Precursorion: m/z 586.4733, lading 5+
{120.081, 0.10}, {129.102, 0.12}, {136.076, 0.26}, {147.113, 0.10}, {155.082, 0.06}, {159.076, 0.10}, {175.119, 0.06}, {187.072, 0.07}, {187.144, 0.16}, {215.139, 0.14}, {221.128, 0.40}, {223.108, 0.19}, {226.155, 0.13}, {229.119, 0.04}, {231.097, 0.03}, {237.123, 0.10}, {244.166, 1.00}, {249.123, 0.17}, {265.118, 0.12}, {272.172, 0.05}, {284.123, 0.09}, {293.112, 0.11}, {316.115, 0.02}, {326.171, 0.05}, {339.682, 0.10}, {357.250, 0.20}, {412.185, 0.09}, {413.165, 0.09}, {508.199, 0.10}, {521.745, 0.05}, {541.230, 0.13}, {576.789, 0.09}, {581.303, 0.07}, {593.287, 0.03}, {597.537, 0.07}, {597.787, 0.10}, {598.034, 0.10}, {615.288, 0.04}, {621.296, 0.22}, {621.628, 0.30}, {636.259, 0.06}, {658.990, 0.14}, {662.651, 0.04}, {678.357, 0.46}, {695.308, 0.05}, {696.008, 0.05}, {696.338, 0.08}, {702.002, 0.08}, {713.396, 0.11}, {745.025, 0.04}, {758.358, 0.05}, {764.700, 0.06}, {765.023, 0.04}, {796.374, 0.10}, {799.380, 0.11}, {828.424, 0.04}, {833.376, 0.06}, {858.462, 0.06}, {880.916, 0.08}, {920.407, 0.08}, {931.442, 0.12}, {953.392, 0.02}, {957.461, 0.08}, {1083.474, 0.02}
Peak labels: 120.081 -> imm. F, 129.102 -> y1-H2O, 136.076 -> imm. Y, 147.113 -> y1, 221.128 -> a2, 249.123 -> b2, 284.123 -> internal EPG, 316.115 -> internal GEE, 412.185 -> b3, 413.165 -> internal EPGE, 541.230 -> b4, 621.628 -> y16(3+), 695.308 -> b6, 953.392 -> b8
Best hit: TFYEPGEEITYSC(cam)KPGYVSRGGM(ox)RK - fairly high
PTMs: carbamidomethylation on C13 and oxidation on M23 | Monoisotopic mass: 2927.3582 Da | Precursor mass error: -9.6 ppm | Explained intensity: 26% | Bonds covered: 7 of 24 | Protein: Beta-2-glycoprotein 1 (APOH, P02749) | Location: 39-63 | Taxon: Homo sapiens | Stretches of unproven order: T1-F2, P5-G6, T10-R24

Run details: Sample from Homo sapiens. The proteins were cleaved with trypsin. The technique used to fragment the peptides was HCD.